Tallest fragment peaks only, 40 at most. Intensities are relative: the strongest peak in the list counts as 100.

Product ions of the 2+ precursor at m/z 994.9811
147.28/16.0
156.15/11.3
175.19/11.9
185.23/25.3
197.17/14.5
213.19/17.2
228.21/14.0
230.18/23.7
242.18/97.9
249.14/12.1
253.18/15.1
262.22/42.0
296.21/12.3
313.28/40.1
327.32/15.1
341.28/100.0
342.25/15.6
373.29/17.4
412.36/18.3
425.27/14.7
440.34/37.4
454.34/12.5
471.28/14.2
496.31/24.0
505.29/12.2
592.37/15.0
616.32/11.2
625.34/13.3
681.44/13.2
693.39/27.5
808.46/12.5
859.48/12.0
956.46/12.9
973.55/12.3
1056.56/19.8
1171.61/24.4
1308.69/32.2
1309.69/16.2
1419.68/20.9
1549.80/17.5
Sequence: GALVVIQHDTFDTSNEDK
ID confidence: secure
PTMs: none
Theoretical neutral mass: 1987.9487 Da
Precursor mass error: -0.5 ppm
Explained intensity: 65%
Backbone bonds with an ion: 12 of 17
Source protein: Peroxisomal multifunctional enzyme type 2 (LOC409986, A0A7M7H4U4)
Residues: 425-442
Protein's organism: Apis mellifera
Order not fixed by the main ion series: G1-L3, I6-Q7, T10-F11, N15-E16
Interpreted peaks: y1 = 147.28, y2 = 262.22, y4 = 505.29, y5 = 592.37, y6 = 693.39, y7 = 808.46, y9 = 1056.56, y10 = 1171.61, y11 = 1308.69, y13 = 1549.80, b3 = 242.18, b4 = 341.28, b5 = 440.34, b7 = 681.44, y3-H2O = 373.29, y12-NH3 = 1419.68, a4 = 313.28, a5 = 412.36, y11 isotope = 1309.69

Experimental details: The specimen is from Apis mellifera. Sample details: material: hemocytes; extract: cell-surface tryptic shaving peptides. Digestion enzyme: trypsin. The mass spectrometer used was Orbitrap Exploris 240, with HCD as the fragmentation method. Fragment masses are of low resolution, good to about 0.5 m/z.